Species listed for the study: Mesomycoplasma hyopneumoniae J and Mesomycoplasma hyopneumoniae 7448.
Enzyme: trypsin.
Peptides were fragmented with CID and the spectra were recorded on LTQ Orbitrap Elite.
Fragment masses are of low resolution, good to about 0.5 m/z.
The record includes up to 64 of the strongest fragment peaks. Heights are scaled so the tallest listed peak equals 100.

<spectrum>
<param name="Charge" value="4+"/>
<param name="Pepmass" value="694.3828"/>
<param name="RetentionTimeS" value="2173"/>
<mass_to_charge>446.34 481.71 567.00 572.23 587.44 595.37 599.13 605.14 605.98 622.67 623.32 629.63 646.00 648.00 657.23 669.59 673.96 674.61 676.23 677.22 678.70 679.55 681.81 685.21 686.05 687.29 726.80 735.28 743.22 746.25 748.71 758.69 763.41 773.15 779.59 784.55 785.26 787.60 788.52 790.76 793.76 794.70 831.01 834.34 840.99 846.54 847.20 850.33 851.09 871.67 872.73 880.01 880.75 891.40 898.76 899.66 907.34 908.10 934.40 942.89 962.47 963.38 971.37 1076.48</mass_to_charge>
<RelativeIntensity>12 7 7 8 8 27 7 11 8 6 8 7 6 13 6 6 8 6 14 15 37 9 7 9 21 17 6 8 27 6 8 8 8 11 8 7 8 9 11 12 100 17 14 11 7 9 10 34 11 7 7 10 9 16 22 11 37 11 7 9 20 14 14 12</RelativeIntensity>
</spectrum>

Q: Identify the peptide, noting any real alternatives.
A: HM[+15.9949]SSLDFGANLTTNKPEKSLLTILK
Confidence: very strong

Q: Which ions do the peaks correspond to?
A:
mz,ion
446.34,b8²⁺
481.71,b9²⁺
572.23,b5
587.44,y5
595.37,b11²⁺
646.00,b12²⁺
648.00,y18³⁺
743.22,y13²⁺
787.60,y7
793.76,y14²⁺
831.01,y23³⁺
834.34,b7
850.33,y15²⁺
880.01,y24³⁺
891.40,b8
907.34,y16²⁺
942.89,y17²⁺
962.47,b9
963.38,b9 13C
971.37,y18²⁺
1076.48,b10

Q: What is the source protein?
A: Large ribosomal subunit protein uL2 (rplB, Q4AAE3, Mesomycoplasma hyopneumoniae), residues 15 to 39.